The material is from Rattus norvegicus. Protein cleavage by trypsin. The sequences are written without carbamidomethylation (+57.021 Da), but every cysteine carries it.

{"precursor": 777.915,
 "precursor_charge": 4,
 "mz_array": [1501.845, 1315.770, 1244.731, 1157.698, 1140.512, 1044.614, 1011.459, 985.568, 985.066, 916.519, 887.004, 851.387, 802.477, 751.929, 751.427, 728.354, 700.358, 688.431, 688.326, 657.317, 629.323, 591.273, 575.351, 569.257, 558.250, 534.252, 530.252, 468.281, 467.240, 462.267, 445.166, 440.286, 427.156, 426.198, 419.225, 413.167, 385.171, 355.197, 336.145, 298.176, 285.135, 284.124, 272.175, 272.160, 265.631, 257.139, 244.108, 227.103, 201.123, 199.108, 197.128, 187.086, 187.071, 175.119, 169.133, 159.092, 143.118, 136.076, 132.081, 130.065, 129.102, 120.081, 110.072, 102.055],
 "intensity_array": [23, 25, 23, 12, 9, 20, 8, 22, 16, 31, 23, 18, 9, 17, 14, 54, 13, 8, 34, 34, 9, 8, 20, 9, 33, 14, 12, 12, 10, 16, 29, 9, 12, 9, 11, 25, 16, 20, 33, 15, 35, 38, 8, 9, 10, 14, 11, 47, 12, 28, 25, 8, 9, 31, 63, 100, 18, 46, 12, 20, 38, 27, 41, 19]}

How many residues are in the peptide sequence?
Number of residues: 28.

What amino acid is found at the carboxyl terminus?
It is arginine (R).

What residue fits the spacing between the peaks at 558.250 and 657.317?
The interval measures 99.067 and matches valine (V), residue mass 99.068.

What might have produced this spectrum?
HFCIVAPEGEPVTGIWASLKNNILSSIR, probability 0.99

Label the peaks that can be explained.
{"immonium W": 159.092, "int PV-CO": 169.133, "b6": 728.354, "int PE": 227.103, "immonium H": 110.072, "int PEG": 284.124, "b2": 285.135, "b5": 657.317, "b4": 558.250, "y1": 175.119, "y8": 916.519, "b3": 445.166, "int PE-CO": 199.108, "immonium F": 120.081, "y12": 1315.770, "int PV": 197.128, "int PEGE": 413.167, "y11": 1244.731, "y16++": 887.004, "y13": 1501.845, "y18++ iso1": 985.568, "int PVTG": 355.197, "y5": 575.351, "y9": 1044.614, "immonium E": 102.055, "y13++ iso1": 751.929, "y4": 462.267, "y18++": 985.066, "int PVT": 298.176, "y13++": 751.427, "a2": 257.139, "a6": 700.358, "int PVTGI": 468.281, "y10": 1157.698, "a4": 530.252, "b3-H2O": 427.156, "int VT": 201.123, "a5": 629.323, "b10": 1140.512, "y7": 802.477, "int TGI": 272.160, "int EG": 187.071, "y6": 688.431}

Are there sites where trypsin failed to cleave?
After K20; 1 in total.

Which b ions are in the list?
b2, b3, b4, b5, b6 and b10.

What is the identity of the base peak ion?
m/z 159.092 is labelled immonium W, which refers to the immonium ion of tryptophan.